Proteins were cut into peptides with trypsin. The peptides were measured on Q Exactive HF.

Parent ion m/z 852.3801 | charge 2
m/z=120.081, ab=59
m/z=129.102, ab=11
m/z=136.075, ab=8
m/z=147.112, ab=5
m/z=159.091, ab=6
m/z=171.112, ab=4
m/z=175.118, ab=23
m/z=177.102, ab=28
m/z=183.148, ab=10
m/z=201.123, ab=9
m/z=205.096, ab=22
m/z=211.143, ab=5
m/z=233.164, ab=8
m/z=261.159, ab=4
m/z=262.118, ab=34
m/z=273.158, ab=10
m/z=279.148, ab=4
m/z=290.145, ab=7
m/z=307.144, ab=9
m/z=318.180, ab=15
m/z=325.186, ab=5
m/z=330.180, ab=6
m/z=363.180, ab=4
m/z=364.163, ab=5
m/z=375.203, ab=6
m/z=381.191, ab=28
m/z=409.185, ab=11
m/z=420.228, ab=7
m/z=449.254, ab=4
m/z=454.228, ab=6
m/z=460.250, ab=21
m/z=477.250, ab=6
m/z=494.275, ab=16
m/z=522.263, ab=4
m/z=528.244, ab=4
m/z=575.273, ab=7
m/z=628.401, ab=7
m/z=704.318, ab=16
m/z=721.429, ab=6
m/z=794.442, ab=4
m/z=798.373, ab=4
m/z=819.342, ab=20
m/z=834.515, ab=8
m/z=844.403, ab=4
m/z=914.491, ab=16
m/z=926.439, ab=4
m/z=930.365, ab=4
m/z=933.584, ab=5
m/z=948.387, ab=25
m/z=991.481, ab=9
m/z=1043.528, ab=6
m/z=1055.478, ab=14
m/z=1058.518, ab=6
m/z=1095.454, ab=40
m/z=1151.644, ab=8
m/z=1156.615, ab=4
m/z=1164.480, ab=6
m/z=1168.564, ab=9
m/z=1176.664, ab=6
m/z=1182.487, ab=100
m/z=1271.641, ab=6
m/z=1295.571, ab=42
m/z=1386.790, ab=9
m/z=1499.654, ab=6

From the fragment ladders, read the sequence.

The neutral mass calculated from the precursor m/z 852.3801 and charge 2+ is 1702.746 Da.

The y ladder begins at 19.018 (water plus a proton) and is read from the C-terminus:
y1 175.118: +156.100 = R
y2 290.145: +115.027 = D
y4 460.250: +170.105 = a gap that could be A + V, or G + L/I
y5 575.273: +115.023 = D
y6 704.318: +129.045 = E
y7 819.342: +115.024 = D
y8 948.387: +129.045 = E
y9 1095.454: +147.067 = F
y10 1182.487: +87.033 = S
y11 1295.571: +113.084 = L/I
y13 1499.654: +204.083 = a gap that could be F + G
Step from the final y ion to the whole peptide (MH+): 204.10 = a gap that could be F + G

b ladder as read from the N-terminus, with a proton (1.007) as the base:
b2 205.096: +204.089 = a gap that could be F + G
b3 262.118: +57.022 = G
b4 409.185: +147.067 = F

What the steps support is {204.089}GFLSFEDED{170.105}DR; they leave the rest open. L = Leu or Ile.

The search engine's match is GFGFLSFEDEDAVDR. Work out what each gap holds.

GF accounts for the 204.089 gap (calc. 204.090).
AV accounts for the 170.105 gap (calc. 170.106).
Total: 1702.747 Da calculated, 1702.746 Da from the precursor.

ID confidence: 99%
What each peak is:
175.118	y1
290.145	y2
460.250	y4
575.273	y5
704.318	y6
819.342	y7
948.387	y8
1095.454	y9
1182.487	y10
1295.571	y11
1499.654	y13
205.096	b2
262.118	b3
409.185	b4
1164.480	y10-H2O
177.102	a2
381.191	a4
171.112	int AV
201.123	int LS
233.164	int FL-CO
261.159	int FL
318.180	int GFL
120.081	immonium F